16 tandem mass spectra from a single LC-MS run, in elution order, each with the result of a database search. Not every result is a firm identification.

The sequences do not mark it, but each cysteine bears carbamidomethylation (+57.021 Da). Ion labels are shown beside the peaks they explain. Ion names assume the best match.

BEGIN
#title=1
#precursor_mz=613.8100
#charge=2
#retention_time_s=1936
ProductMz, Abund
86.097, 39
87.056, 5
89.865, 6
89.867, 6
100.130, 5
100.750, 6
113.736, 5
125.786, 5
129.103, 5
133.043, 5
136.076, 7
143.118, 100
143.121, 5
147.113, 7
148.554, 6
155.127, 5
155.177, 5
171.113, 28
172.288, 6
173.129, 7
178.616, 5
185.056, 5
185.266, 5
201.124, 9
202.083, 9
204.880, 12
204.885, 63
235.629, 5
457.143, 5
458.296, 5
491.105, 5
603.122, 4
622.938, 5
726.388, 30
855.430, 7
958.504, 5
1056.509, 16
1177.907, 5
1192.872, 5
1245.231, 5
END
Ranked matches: no peptide assigned

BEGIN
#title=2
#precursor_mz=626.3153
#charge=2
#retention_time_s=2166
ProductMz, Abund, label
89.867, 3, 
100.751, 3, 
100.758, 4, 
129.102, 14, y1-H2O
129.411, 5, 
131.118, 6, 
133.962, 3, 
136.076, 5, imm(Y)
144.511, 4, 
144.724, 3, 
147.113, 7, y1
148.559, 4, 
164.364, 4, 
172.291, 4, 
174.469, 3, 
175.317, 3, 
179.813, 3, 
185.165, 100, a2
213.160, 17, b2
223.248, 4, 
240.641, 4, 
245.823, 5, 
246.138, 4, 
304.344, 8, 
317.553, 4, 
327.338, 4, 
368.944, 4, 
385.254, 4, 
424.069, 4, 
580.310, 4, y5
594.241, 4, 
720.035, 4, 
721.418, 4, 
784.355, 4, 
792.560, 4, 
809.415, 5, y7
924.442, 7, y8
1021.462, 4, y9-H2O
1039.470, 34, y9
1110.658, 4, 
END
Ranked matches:
1. VIDDTQGNVYK: 95%
Molecular formula: C54H86N14O20
Explained intensity: 62%
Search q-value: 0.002

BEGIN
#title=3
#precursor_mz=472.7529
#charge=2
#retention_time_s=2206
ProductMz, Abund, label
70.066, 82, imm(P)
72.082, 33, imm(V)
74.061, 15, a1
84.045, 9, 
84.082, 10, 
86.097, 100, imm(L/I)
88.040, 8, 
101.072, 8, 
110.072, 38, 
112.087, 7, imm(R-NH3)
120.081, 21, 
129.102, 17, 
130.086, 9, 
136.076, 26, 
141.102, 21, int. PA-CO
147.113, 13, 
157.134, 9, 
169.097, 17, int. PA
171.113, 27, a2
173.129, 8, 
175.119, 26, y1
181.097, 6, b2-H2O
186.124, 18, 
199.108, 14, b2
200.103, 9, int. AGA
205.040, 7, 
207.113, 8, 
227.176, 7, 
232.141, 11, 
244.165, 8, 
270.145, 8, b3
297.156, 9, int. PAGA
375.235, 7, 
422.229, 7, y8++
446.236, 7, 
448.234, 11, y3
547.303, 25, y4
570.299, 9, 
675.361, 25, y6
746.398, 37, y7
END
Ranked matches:
1. TPAGAVLCR: 90%
Molecular formula: C39H69N13O12S
Explained intensity: 65%
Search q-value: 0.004

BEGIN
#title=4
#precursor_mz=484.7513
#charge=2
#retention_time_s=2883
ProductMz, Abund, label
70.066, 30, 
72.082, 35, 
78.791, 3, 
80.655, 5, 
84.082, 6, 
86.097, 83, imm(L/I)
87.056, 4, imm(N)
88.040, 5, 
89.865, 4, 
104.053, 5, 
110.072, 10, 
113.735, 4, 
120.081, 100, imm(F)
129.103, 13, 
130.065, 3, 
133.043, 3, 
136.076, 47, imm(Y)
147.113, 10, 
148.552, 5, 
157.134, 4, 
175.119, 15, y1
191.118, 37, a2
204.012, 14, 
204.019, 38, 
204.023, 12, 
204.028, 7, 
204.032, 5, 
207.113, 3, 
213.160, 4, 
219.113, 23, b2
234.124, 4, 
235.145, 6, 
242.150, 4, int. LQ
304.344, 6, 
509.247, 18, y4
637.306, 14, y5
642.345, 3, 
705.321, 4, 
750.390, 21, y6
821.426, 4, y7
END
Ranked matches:
1. FALQNGYR: 85%
2. other: 15%
Molecular formula: C44H65N13O12
Explained intensity: 59%
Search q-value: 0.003

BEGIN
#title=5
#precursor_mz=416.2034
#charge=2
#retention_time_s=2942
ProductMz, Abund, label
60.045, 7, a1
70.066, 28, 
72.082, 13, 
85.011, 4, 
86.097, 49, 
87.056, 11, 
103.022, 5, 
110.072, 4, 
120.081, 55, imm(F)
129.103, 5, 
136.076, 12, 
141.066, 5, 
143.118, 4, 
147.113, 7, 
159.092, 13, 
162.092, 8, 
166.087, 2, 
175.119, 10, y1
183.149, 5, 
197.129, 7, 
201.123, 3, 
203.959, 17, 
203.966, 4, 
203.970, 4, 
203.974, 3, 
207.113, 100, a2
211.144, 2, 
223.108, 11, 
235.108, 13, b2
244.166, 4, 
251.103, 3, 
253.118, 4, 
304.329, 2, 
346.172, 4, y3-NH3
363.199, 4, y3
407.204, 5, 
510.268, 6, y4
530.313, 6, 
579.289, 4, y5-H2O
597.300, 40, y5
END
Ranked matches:
1. SFSFTSR: 70%
2. other: 30%

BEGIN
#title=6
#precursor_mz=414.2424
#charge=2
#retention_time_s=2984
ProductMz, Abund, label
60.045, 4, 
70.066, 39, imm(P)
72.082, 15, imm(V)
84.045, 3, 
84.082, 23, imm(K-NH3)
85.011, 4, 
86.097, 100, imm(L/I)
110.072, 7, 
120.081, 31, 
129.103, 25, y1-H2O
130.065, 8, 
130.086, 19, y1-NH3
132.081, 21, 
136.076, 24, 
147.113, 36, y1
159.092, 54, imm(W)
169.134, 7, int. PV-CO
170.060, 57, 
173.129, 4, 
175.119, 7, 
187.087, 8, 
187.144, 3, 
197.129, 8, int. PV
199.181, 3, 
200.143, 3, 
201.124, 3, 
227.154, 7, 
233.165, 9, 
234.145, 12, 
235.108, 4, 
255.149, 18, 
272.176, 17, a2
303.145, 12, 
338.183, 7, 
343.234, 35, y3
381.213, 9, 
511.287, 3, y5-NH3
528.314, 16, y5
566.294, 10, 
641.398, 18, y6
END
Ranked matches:
1. WLNAPVK: 85%
2. other: 15%
Molecular formula: C40H62N10O9
Explained intensity: 60%
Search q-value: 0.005

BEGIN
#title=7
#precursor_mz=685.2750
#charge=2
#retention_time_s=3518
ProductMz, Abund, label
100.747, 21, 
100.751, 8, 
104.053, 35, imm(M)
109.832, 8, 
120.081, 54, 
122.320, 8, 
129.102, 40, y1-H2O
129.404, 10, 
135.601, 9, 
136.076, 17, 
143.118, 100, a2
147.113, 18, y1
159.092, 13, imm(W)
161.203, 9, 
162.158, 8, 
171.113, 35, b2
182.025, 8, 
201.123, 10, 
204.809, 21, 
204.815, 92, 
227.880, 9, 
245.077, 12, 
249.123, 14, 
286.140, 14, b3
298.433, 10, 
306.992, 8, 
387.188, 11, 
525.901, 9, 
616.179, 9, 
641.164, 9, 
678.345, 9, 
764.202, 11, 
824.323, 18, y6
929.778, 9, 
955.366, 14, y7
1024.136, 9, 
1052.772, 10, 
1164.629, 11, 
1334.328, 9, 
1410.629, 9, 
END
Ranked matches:
1. GLDEMCEDSWK: 90%
Molecular formula: C56H84N14O22S2
Explained intensity: 39%
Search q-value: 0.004

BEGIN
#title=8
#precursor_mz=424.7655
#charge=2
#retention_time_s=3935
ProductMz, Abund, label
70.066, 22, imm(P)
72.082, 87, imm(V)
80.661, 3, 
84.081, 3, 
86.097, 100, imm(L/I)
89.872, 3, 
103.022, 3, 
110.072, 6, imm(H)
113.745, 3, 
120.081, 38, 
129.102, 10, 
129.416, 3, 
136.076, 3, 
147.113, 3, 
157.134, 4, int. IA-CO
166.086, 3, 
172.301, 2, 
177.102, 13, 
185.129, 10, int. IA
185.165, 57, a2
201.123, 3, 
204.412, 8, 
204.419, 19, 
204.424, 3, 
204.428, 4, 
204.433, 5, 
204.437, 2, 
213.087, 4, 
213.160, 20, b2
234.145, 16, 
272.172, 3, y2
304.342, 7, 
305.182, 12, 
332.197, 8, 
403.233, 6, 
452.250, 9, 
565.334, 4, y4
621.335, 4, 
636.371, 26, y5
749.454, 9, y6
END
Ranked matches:
1. VIAHRPR: 25%
2. VIARHPR: 10%
3. other: 65%

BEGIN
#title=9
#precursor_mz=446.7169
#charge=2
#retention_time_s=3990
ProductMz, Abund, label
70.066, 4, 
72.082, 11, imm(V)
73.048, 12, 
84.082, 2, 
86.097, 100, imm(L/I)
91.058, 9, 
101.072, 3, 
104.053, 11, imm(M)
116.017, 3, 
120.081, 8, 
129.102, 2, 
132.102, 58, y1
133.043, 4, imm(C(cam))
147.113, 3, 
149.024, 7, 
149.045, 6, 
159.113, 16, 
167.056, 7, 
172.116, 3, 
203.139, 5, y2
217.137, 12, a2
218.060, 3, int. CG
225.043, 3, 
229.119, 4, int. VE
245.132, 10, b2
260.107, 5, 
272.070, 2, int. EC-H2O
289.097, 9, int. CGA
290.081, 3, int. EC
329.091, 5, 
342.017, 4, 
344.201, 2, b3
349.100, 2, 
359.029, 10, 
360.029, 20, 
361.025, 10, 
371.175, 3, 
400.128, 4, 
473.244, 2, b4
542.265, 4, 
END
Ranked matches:
1. MLVECGAL: 65%
2. other: 35%

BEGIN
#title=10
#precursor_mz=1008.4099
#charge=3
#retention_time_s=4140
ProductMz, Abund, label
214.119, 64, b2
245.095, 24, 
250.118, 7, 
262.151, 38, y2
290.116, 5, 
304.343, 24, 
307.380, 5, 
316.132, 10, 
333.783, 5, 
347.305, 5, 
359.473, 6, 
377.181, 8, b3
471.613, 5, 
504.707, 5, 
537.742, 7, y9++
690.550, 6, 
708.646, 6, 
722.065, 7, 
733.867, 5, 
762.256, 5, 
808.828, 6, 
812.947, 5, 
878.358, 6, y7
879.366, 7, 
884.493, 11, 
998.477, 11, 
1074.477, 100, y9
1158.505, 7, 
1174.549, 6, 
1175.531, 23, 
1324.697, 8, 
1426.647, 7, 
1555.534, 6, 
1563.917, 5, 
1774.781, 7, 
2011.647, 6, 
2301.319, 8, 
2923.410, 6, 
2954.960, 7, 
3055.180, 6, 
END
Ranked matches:
1. VNYPCATCGDSDEMSYVPVGCFHDSR: 60%
2. other: 40%

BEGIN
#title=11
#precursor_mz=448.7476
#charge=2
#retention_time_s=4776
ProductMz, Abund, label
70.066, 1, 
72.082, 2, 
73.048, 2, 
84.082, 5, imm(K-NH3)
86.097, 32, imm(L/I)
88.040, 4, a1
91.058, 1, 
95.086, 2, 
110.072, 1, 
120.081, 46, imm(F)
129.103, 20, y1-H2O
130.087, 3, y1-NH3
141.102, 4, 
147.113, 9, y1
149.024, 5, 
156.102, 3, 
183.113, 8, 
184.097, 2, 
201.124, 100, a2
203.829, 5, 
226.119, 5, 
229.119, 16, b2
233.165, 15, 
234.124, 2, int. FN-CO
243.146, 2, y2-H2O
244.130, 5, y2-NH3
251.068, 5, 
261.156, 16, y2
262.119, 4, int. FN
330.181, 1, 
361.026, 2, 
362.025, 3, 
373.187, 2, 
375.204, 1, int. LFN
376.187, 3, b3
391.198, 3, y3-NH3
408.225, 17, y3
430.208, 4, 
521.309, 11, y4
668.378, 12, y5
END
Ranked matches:
1. DLFLFNK: 85%
2. other: 15%
Molecular formula: C44H65N9O11
Explained intensity: 81%
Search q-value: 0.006

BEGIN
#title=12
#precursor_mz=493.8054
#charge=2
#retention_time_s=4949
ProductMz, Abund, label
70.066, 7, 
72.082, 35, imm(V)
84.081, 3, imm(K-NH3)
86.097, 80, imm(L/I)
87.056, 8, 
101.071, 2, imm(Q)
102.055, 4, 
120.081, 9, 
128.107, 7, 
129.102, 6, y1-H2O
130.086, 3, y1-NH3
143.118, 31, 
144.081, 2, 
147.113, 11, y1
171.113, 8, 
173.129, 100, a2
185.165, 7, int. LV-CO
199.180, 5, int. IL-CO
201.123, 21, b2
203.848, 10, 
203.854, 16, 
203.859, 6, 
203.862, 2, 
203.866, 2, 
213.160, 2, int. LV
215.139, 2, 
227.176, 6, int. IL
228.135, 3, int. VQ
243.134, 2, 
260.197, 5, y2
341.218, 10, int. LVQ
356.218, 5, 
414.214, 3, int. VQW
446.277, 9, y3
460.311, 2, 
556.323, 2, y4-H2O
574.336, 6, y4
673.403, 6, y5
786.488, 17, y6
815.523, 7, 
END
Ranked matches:
1. SILVQWLK: 98%
Molecular formula: C48H79N11O11
Explained intensity: 72%
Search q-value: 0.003

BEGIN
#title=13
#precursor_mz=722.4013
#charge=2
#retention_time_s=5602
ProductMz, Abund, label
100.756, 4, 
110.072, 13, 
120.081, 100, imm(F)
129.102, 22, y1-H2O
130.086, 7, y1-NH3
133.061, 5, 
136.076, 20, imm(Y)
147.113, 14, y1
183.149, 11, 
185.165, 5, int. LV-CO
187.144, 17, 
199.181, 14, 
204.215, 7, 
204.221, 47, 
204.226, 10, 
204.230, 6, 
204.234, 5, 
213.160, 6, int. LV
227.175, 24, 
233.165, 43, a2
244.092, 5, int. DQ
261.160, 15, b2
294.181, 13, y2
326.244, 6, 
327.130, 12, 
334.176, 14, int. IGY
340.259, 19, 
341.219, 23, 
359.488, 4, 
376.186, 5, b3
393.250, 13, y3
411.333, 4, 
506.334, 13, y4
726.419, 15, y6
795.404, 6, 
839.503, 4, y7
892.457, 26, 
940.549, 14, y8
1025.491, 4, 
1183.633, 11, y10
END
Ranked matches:
1. IFDQTIGYLVFK: 98%
Molecular formula: C71H106N14O18
Explained intensity: 56%
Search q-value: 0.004

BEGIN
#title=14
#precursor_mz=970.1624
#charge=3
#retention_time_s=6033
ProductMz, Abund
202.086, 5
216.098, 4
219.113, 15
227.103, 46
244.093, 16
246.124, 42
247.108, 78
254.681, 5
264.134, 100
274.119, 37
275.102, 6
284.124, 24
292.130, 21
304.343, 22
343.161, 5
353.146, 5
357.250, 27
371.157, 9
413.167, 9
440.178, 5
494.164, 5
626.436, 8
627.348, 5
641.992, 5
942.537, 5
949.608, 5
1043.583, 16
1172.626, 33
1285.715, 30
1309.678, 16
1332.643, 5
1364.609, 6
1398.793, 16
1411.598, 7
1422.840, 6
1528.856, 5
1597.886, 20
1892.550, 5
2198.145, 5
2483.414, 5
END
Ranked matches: no peptide assigned

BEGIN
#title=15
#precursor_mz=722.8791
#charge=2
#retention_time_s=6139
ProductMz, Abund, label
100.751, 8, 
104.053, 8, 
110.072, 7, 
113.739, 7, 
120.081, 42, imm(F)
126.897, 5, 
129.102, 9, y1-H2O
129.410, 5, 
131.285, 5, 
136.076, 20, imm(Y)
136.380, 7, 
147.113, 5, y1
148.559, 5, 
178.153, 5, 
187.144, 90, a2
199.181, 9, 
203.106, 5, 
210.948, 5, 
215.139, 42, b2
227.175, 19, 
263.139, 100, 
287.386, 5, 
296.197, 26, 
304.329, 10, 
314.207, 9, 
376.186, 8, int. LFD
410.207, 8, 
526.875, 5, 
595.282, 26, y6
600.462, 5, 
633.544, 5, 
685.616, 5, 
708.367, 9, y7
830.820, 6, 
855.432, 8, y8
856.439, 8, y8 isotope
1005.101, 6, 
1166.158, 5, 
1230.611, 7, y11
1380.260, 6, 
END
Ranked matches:
1. TLFDLFLGGNGYK: 85%
2. other: 15%
Molecular formula: C69H101N15O19
Explained intensity: 48%
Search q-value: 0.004

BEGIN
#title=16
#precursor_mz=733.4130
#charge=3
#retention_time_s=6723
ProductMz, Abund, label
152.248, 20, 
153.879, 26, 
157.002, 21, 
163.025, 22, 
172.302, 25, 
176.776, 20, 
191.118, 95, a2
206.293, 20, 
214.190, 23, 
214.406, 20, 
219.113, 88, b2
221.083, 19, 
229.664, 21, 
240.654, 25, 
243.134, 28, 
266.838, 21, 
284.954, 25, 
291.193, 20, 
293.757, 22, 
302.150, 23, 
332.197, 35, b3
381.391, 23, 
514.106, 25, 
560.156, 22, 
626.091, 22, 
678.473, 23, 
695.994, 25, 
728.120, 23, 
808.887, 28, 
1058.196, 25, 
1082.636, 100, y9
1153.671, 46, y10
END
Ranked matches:
1. FALEGLTEAIAPTLLHFNIK: 60%
2. other: 40%

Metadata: Protein digestion was performed with trypsin. Instrument of acquisition: Q Exactive.